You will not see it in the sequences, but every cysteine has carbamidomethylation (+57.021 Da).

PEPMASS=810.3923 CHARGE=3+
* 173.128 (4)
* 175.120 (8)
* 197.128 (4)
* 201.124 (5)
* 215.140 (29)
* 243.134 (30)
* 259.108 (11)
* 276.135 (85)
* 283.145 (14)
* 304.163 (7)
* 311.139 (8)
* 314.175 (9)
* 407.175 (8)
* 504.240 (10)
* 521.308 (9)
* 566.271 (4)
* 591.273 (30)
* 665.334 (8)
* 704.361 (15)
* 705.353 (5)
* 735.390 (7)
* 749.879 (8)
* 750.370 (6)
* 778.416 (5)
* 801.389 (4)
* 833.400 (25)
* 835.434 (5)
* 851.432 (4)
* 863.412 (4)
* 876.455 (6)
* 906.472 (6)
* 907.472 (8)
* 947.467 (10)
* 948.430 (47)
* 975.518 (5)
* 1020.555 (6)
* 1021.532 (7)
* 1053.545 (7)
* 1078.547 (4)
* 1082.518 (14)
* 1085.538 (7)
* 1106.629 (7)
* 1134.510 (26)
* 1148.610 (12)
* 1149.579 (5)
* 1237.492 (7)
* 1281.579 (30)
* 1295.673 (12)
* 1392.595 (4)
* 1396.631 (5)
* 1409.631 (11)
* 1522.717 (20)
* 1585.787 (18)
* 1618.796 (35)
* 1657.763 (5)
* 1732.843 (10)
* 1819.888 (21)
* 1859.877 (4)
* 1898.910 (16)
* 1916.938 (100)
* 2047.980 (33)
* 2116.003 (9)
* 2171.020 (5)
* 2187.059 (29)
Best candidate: LEAAGQTHVLQFWDELSAEER
Match confidence: very high, 99%
Modified residues: none
Molecular formula: C107H161N29O36
Intensity explained: 52%
Bonds covered: 14 of 20
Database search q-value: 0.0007
Source protein: UDP-N-acetylhexosamine pyrophosphorylase-like protein 1 (uap1l1, Q7ZWD4)
Species: Danio rerio
Observed mass: 2428.155 Da
Stretches of unproven order: L1-E2, A4-Q6, T7-V9, A18-E19
Peaks accounted for:
m/z 175.120: y1
m/z 304.163: y2
m/z 504.240: y4
m/z 591.273: y5
m/z 704.361: y6
m/z 833.400: y7
m/z 948.430: y8
m/z 1134.510: y9
m/z 1281.579: y10
m/z 1409.631: y11
m/z 1522.717: y12
m/z 1859.877: y15
m/z 2116.003: y18
m/z 2187.059: y19
m/z 243.134: b2
m/z 314.175: b3
m/z 907.472: b9
m/z 1020.555: b10
m/z 1148.610: b11
m/z 1295.673: b12
m/z 863.412: b15++
m/z 1392.595: y11-NH3
m/z 215.140: a2
m/z 173.128: LS-CO internal
m/z 201.124: LS internal
m/z 276.135: QF internal

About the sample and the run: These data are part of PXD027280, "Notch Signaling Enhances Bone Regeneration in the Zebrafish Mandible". Organism(s): Danio rerio. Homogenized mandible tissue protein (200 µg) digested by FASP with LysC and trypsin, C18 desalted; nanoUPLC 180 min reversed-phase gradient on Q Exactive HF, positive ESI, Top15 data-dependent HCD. Recorded for this sample: material: regenerating mandible tissue. The peptides come from proteins digested with trypsin. Acquisition instrument: Q Exactive HF. Processing: isotope clusters collapsed and converted to charge 1; other peaks left as measured.